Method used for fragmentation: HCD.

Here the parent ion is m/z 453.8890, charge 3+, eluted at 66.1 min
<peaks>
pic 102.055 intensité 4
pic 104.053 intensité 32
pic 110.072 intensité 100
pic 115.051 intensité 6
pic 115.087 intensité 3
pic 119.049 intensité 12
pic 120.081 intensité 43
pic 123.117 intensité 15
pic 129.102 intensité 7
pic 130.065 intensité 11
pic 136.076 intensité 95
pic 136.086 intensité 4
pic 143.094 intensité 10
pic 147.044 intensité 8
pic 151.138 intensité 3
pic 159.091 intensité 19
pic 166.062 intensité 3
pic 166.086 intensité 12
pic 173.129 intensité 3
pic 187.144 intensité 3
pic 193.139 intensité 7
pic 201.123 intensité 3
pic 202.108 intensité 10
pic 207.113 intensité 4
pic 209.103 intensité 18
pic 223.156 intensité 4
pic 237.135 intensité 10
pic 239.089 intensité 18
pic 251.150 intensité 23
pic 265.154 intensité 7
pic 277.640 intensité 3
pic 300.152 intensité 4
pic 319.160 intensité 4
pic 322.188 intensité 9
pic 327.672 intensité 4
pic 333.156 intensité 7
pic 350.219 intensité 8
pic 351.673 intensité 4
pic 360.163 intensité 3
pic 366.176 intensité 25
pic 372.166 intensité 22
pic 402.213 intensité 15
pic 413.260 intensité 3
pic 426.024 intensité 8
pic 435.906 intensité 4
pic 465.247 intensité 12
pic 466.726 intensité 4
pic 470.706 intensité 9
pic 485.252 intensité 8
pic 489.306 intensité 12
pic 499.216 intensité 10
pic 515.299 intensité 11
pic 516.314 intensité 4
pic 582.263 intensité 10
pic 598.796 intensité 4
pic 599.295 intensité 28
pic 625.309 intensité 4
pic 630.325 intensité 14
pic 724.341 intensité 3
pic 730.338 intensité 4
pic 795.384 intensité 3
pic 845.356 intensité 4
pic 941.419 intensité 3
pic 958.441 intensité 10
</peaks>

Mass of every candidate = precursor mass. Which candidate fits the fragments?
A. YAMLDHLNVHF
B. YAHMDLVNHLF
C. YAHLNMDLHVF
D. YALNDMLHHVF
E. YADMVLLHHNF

The peptide is YAHLNMDLHVF (C). Matched ions (b and y): 4 for A, 3 for B, 13 for C, 5 for D and 2 for E.

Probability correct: 0.99
Labelled peaks: imm M = 104.05, imm H = 110.07, imm F = 120.08, imm Y = 136.08, y1+ = 166.09, a2+ = 207.11, int. AH = 209.10, int. HL-CO = 223.16, int. HV = 237.14, int. HL = 251.15, y2+ = 265.15, b5++ = 300.15, int. AHL = 322.19, int. LHV = 350.22, int. DLH = 366.18, b3+ = 372.17, y3+ = 402.21, int. DLHV = 465.25, b4+ = 485.25, y4+ = 515.30, b5-NH3+ = 582.26, y10++ = 598.80, b5+ = 599.30, y5+ = 630.33, b6+ = 730.34, b7+ = 845.36, b8-NH3+ = 941.42, b8+ = 958.44